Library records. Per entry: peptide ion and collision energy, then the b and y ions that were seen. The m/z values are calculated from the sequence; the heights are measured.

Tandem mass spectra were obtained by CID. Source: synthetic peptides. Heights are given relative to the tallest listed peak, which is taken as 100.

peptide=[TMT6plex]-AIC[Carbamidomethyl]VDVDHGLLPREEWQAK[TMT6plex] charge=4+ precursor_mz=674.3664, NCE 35
    301.207(2) <b1>
    376.276(6) <y1>
    414.291(5) <b2>
    447.313(12) <y2>
    559.310(6) <b13+++>
    564.984(81) <y12+++>
    570.289(26) <b8++>
    574.322(10) <b3>
    575.371(7) <y3>
    588.322(2) <y7++>
    598.800(31) <b9++>
    602.324(2) <b14+++>
    603.327(7) <y13+++>
    636.849(100) <y8++>
    645.338(14) <b15+++>
    655.342(17) <b10++>
    693.391(21) <y9++>
    707.365(4) <b16+++>
    711.884(9) <b11++>
    749.933(22) <y10++>
    761.451(8) <y4>
    773.730(4) <b18+++>
    778.443(73) <y11++>
    788.417(46) <b5>
    798.753(2) <y18+++>
    838.461(2) <b13++>
    846.973(31) <y12++>
    887.486(9) <b6>
    890.493(1) <y5>
    904.486(17) <y13++>
    954.020(2) <y14++>
    967.504(2) <b15++>
    1002.513(33) <b7>
    1011.534(3) <y15++>
    1019.536(1) <y6>
    1061.068(2) <y16++>

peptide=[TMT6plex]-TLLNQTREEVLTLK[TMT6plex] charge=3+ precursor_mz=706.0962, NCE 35
    331.218(10) <b1>
    376.276(47) <y1>
    444.302(16) <b2>
    466.305(2) <y6++>
    489.360(31) <y2>
    528.822(24) <b7++>
    557.386(21) <b3>
    590.407(48) <y3>
    593.343(17) <b8++>
    608.877(5) <y8++>
    657.864(100) <b9++>
    659.401(17) <y9++>
    671.429(24) <b4>
    723.430(7) <y10++>
    763.941(19) <b11++>
    780.451(19) <y11++>
    799.488(14) <b5>
    802.560(33) <y5>
    814.464(33) <b12++>
    836.993(26) <y12++>
    871.006(19) <b13++>
    893.535(24) <y13++>
    900.535(9) <b6>
    931.603(10) <y6>
    1060.645(12) <y7>
    1314.721(3) <b9>
    1413.790(2) <b10>
    1526.874(3) <b11>
    1627.922(3) <b12>

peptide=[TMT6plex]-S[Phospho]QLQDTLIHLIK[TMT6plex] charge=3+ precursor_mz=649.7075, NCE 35
    301.726(1) <y3++>
    370.255(38) <y4++>
    376.276(41) <y1>
    397.169(5) <b1>
    426.797(8) <y5++>
    483.339(7) <y6++>
    489.360(100) <y2>
    525.227(6) <b2>
    533.863(36) <y7++>
    591.376(9) <y8++>
    602.444(72) <y3>
    638.311(10) <b3>
    673.339(65) <b9++>
    711.948(4) <y10++>
    729.881(55) <b10++>
    739.503(45) <y4>
    766.370(8) <b4>
    775.977(4) <y11++>
    786.423(15) <b11++>
    852.587(24) <y5>
    881.397(20) <b5>
    965.671(7) <y6>
    982.444(4) <b6>
    1095.528(5) <b7>
    1181.745(2) <y8>
    1208.613(21) <b8>

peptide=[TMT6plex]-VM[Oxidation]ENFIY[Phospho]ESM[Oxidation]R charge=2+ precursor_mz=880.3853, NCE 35
    322.154(2) <y2>
    329.239(14) <b1>
    391.133(2) <y5++>
    409.186(6) <y3>
    476.274(7) <b2>
    538.229(4) <y4>
    605.317(14) <b3>
    642.752(3) <y9++>
    716.270(2) <y10++>
    719.360(11) <b4>
    781.259(100) <y5>
    866.428(8) <b5>
    894.343(5) <y6>
    979.512(17) <b6>
    1041.411(8) <y7>
    1155.454(14) <y8>
    1222.542(7) <b7>
    1284.497(3) <y9>
    1351.584(15) <b8>
    1431.532(10) <y10>
    1438.616(2) <b9>
    1585.652(4) <b10>

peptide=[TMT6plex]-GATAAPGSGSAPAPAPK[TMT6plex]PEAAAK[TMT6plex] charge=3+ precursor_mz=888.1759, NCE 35
    287.192(2) <b1>
    358.229(6) <b2>
    376.276(4) <y1>
    447.313(4) <y2>
    459.276(8) <b3>
    518.350(3) <y3>
    530.314(32) <b4>
    586.874(4) <y7++>
    589.387(10) <y4>
    601.351(68) <b5>
    635.400(100) <y8++>
    670.919(4) <y9++>
    719.445(94) <y10++>
    754.964(1) <y11++>
    755.425(7) <b7>
    803.490(92) <y12++>
    815.482(48) <y6>
    839.009(12) <y13++>
    842.457(6) <b8>
    899.478(3) <b9>
    911.035(10) <y15++>
    924.523(26) <b17++>
    954.551(2) <y16++>
    983.062(7) <y17++>
    986.510(12) <b10>
    1031.589(89) <y18++>
    1037.570(13) <b19++>
    1057.548(41) <b11>
    1067.107(8) <y19++>
    1073.089(6) <b20++>
    1102.626(9) <y20++>
    1108.607(8) <b21++>
    1144.126(5) <b22++>
    1153.149(1) <y21++>
    1154.600(4) <b12>
    1172.740(1) <y7>
    1225.637(35) <b13>
    1269.793(32) <y8>
    1340.830(4) <y9>
    1393.727(20) <b15>
    1437.883(17) <y10>
    1508.920(5) <y11>
    1605.973(10) <y12>

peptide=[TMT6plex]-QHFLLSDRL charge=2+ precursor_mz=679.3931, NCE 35
    288.203(53) <y2>
    358.229(41) <b1>
    358.719(6) <y6++>
    378.224(18) <b4++>
    434.766(12) <b5++>
    490.262(18) <y4>
    495.288(35) <b2>
    500.782(18) <y8++>
    535.795(18) <b7++>
    603.346(24) <y5>
    613.846(88) <b8++>
    642.356(41) <b3>
    716.430(24) <y6>
    755.440(41) <b4>
    863.499(35) <y7>
    868.524(41) <b5>
    1000.557(65) <y8>
    1070.583(100) <b7>

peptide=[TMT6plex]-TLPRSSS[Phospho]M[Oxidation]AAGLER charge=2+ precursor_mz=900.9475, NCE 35
    304.162(4) <y2>
    331.218(17) <b1>
    417.246(8) <y3>
    444.302(42) <b2>
    465.691(1) <y8++>
    474.267(41) <y4>
    509.207(1) <y9++>
    519.763(1) <b7++>
    541.355(6) <b3>
    545.304(39) <y5>
    552.723(5) <y10++>
    593.280(3) <b8++>
    616.341(43) <y6>
    628.799(6) <b9++>
    630.774(18) <y11++>
    664.318(14) <b10++>
    679.300(14) <y12++>
    692.828(8) <b11++>
    697.456(38) <b4>
    735.842(15) <y13++>
    749.370(10) <b12++>
    763.377(57) <y7>
    784.488(18) <b5>
    813.892(39) <b13++>
    871.520(100) <b6>
    930.375(10) <y8>
    1017.407(10) <y9>
    1038.518(6) <b7>
    1104.439(23) <y10>
    1185.554(10) <b8>
    1256.591(15) <b9>
    1260.540(10) <y11>
    1327.628(24) <b10>
    1357.593(40) <y12>
    1384.649(6) <b11>
    1470.677(7) <y13>
    1497.733(9) <b12>
    1626.776(36) <b13>

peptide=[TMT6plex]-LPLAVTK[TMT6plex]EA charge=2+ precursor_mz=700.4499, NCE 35
    343.254(31) <b1>
    529.326(3) <y8++>
    553.391(3) <b3>
    576.355(3) <y3>
    591.405(7) <b7++>
    624.428(7) <b4>
    655.926(19) <b8++>
    677.403(13) <y4>
    723.497(5) <b5>
    776.472(8) <y5>
    824.544(1) <b6>
    847.509(7) <y6>
    960.593(2) <y7>
    1057.646(100) <y8>

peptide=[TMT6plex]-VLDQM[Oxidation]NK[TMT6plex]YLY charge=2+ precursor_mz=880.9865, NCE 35
    329.239(15) <b1>
    442.323(10) <b2>
    557.350(92) <b3>
    652.376(18) <b7++>
    685.408(7) <b4>
    733.908(29) <b8++>
    790.450(100) <b9++>
    815.486(4) <y4>
    832.444(3) <b5>
    929.529(6) <y5>
    946.487(2) <b6>
    1076.565(4) <y6>
    1204.623(38) <y7>
    1319.650(8) <y8>
    1432.734(10) <y9>

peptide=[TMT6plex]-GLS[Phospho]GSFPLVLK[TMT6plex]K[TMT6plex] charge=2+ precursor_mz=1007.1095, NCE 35
    287.192(1) <b1>
    376.276(27) <y1>
    400.276(8) <b2>
    567.274(25) <b3>
    578.415(8) <y6++>
    624.296(2) <b4>
    651.949(6) <y7++>
    695.465(3) <y8++>
    711.328(3) <b5>
    723.976(5) <y9++>
    733.534(22) <y2>
    807.475(4) <y10++>
    819.475(100) <b11++>
    846.618(33) <y3>
    858.396(9) <b6>
    864.017(6) <y11++>
    945.686(32) <y4>
    955.449(7) <b7>
    1058.770(4) <y5>
    1068.533(6) <b8>
    1155.823(73) <y6>
    1167.601(9) <b9>
    1280.685(7) <b10>
    1302.891(19) <y7>
    1389.923(5) <y8>
    1446.945(36) <y9>
    1613.943(2) <y10>
    1637.943(6) <b11>

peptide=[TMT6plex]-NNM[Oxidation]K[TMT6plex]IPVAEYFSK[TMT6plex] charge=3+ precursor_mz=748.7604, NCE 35
    463.308(50) <y2>
    481.778(33) <b4++>
    538.320(83) <b5++>
    610.376(50) <y3>
    636.381(83) <b7++>
    671.899(50) <b8++>
    736.421(17) <b9++>
    773.440(50) <y4>
    817.952(50) <b10++>
    902.482(33) <y5>
    973.519(50) <y6>
    1169.640(100) <y8>

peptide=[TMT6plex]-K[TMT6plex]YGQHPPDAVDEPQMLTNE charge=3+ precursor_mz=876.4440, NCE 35
    262.103(3) <y2>
    363.151(6) <y3>
    404.260(1) <b3++>
    468.289(4) <b4++>
    476.235(4) <y4>
    536.819(34) <b5++>
    585.345(3) <b6++>
    587.428(4) <b1>
    607.276(4) <y5>
    691.385(40) <b8++>
    726.904(4) <b9++>
    735.334(1) <y6>
    750.491(1) <b2>
    776.438(32) <b10++>
    807.513(4) <b3>
    832.387(24) <y7>
    833.951(82) <b11++>
    846.880(4) <y15++>
    898.473(100) <b12++>
    935.571(3) <b4>
    946.999(3) <b13++>
    961.430(7) <y8>
    1011.028(72) <b14++>
    1072.630(13) <b5>
    1076.456(63) <y9>
    1133.091(85) <b16++>
    1169.683(3) <b6>
    1175.525(15) <y10>
    1183.614(21) <b17++>
    1240.636(1) <b18++>
    1246.562(1) <y11>
    1381.763(1) <b8>
    1555.694(3) <y14>
    1666.895(1) <b11>

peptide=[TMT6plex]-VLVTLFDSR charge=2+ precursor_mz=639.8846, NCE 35
    262.151(75) <y2>
    329.239(12) <b1>
    377.178(1) <y3>
    442.323(11) <b2>
    524.246(1) <y4>
    541.391(15) <b3>
    642.439(2) <b4>
    738.378(8) <y6>
    755.523(10) <b5>
    837.446(8) <y7>
    902.591(7) <b6>
    950.531(15) <y8>
    1017.618(100) <b7>
    1104.650(2) <b8>